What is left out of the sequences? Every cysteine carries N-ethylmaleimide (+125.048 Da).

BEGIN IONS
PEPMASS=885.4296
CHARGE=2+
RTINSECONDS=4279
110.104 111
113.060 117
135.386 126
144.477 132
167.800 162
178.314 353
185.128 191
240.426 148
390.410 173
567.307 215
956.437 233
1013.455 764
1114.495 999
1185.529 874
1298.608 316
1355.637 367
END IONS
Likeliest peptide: IATEGLATGSFVYCGR
ID confidence: 90%
Modifications: only the fixed ones | Formula: C78H120N20O25S | Calculated monoisotopic mass: 1768.8454 Da | Backbone bonds with an ion: 7 of 15 | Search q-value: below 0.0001 | Source protein: 60S ribosomal protein L2 (FGENESH: predicted gene_1.22, A0A061BIG9) | Position in protein: 76-91 | Specificity: one end was not made by the enzyme
Ion assignments:
185.128: b2
567.307: b6-H2O
956.437: y7
1013.455: y8
1114.495: y9
1185.529: y10
1298.608: y11
1355.637: y12

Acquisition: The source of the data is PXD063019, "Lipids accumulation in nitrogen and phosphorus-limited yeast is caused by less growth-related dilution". The study's record names Yarrowia lipolytica and Rhodotorula toruloides. Sample conditions: strain: IFO0880; material: cells; method: label-free data-dependent acquisition, Orbitrap Fusion Lumos. The proteins were cleaved with trypsin. MS/MS fragmentation: HCD.